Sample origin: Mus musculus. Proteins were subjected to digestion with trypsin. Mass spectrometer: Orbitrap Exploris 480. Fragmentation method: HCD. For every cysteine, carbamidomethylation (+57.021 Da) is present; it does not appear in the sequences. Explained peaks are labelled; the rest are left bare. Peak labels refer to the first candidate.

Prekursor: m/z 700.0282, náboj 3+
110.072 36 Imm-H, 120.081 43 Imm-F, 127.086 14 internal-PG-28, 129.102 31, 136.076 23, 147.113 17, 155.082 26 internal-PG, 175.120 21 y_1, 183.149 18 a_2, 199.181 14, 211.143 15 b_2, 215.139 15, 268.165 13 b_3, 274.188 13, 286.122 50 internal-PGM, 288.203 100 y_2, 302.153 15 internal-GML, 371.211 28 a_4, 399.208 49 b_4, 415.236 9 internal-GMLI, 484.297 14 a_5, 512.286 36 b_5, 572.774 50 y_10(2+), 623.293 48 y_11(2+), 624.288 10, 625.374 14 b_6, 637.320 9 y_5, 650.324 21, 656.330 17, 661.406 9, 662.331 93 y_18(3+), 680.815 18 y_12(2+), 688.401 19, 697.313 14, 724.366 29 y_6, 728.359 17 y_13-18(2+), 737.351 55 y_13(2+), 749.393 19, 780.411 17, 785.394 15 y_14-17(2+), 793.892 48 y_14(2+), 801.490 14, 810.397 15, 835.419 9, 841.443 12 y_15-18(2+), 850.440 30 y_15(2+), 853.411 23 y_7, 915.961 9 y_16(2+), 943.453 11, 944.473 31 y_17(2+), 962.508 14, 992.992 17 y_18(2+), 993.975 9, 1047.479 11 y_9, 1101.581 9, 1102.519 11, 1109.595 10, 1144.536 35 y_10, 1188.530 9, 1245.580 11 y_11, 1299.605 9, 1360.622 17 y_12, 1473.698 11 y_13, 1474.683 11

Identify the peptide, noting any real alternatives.
IPGMLIIDTPGHESFSN[+0.9840]LR
Confidence: 0.98